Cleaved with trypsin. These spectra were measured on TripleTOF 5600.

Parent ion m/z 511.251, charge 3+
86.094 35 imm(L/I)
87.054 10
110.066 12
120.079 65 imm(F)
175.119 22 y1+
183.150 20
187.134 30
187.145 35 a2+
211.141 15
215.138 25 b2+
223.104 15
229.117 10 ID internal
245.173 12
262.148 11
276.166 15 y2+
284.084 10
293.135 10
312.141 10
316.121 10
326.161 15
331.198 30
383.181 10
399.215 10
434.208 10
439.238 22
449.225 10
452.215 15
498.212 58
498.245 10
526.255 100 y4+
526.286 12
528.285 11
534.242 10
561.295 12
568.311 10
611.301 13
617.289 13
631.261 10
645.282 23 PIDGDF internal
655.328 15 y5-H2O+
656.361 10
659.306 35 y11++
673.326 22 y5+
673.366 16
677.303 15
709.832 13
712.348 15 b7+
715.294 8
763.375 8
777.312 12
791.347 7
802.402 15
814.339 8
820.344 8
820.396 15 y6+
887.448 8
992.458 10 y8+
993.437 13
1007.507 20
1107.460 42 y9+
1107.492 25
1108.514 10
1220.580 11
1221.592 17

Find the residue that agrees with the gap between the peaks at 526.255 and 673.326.
Subtraction gives 147.071, which matches the residue mass of phenylalanine (F) (147.068).

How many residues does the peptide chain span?
Peptide length = 13 residues.

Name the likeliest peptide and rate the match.
TIPIDGDFFSYTR
Est. probability: 0.99